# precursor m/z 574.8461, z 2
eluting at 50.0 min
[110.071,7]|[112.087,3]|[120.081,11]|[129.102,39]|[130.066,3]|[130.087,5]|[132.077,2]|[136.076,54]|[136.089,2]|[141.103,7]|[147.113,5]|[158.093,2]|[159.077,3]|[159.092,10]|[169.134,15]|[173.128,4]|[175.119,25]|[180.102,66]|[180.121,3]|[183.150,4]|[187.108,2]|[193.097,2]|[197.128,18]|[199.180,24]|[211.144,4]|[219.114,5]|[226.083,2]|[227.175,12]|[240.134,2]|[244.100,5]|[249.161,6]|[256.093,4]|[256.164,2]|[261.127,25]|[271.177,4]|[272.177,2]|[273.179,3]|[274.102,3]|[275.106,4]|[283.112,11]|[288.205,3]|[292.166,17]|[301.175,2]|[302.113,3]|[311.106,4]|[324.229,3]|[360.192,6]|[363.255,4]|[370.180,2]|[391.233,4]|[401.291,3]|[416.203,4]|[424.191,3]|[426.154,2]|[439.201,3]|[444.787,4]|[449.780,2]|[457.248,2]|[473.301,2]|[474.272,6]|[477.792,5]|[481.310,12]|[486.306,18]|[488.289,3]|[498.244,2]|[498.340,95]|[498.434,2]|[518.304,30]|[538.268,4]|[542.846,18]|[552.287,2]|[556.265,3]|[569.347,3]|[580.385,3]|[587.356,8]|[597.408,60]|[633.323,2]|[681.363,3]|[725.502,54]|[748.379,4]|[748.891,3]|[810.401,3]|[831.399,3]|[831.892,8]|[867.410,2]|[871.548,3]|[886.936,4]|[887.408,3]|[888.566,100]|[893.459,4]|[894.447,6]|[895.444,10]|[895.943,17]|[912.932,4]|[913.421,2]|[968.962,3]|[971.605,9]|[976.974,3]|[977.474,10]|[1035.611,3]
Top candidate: IM(+15.99)YKVPLIR
P(correct): 0.99
Share of listed intensity explained: 64%; Cleavages seen: 8 of 8; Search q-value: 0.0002; Measured neutral mass: 1147.678 Da; Specificity: one end was not made by the enzyme
Annotated peaks:
112.087	imm R-NH3
136.076	imm Y
158.093	y1-NH3+
175.119	y1+
183.150	PL-CO internal
197.128	b2-CH4SO+
199.180	LI-CO internal
211.144	PL internal
227.175	LI internal
261.127	b2+
271.177	y2-NH3+
283.112	M(+15.99)Y-CO internal
288.205	y2+
292.166	YK internal
311.106	M(+15.99)Y internal
324.229	PLI internal
360.192	b3-CH4SO+
363.255	y6++
391.233	YKV internal
401.291	y3+
424.191	b3+
439.201	M(+15.99)YK internal
444.787	y7++
481.310	y4-NH3+
486.306	y8-CH4SO++
488.289	b4-CH4SO+
498.340	y4+
518.304	y8++
538.268	M(+15.99)YKV internal
542.846	p-CH4SO++
552.287	b4+
580.385	y5-NH3+
587.356	b5-CH4SO+
597.408	y5+
725.502	y6+
871.548	y7-NH3+
888.566	y7+
971.605	y8-CH4SO+
1035.611	y8+

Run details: Source species: Homo sapiens. Experimental condition: material: urine; method: Orbitrap Exploris 480, FAIMS 3 compensation voltages, 180 min gradient. Digestion enzyme: trypsin. MS/MS fragmentation: HCD.